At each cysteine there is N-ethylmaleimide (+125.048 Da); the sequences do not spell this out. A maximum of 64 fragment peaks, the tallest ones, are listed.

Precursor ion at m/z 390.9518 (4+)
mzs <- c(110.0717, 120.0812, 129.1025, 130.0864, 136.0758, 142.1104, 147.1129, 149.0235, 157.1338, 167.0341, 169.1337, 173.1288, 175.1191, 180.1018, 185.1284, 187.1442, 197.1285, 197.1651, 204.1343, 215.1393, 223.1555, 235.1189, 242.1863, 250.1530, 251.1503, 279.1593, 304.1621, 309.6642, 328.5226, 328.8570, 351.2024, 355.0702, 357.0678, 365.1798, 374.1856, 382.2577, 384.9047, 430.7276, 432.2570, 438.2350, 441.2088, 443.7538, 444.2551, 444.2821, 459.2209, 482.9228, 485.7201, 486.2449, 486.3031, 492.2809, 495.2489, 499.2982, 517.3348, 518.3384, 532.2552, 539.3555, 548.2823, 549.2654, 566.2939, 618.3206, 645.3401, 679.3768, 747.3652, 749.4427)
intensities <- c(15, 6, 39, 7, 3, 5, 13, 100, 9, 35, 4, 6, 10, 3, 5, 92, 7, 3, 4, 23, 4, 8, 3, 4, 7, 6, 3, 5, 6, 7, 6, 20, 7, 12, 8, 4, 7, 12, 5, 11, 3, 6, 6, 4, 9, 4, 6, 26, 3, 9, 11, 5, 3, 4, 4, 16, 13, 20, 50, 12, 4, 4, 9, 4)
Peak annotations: y(1) (175.1191); y(2) (304.1621); y(3) (432.2570); y(5) (618.3206); y(5)^2+ (309.6642); y(6) (747.3652); y(6)^2+ (374.1856); y(7)^2+ (430.7276); y(8)^2+ (495.2489); y(12)^3+ (482.9228); b(4) (459.2209); y(6)-18^2+ (365.1798); y(8)-18^2+ (486.2449); b(4)-18 (441.2088)
Suggested sequence: NKESLEIEGEKER (prob. 99%)
Molecular formula: C64H109N19O26
Calculated monoisotopic mass: 1559.7791 Da
Intensity explained: 17%
Bonds covered: 9 of 12
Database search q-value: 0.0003
Source protein: Kismet, isoform C (kis, B7Z002)
Species: Drosophila melanogaster
Observed mass: 1559.778 Da

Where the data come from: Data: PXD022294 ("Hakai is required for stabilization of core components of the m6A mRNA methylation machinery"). Sample: Drosophila melanogaster. S2R+ cells depleted by dsRNA over 6 days, MG132 for 6 h before RIPA lysis; SILAC heavy/light lysates mixed 1:1, in-gel trypsin digestion, C18 StageTips; LC-MS/MS on Q Exactive Plus, MaxQuant quantification. Conditions of this sample: strain: S2R+; material: cells; genotype: control knockdown (lacZ dsRNA). The protein sample was treated with trypsin for digestion. Fragment spectra were generated by HCD and measured on Q Exactive Plus.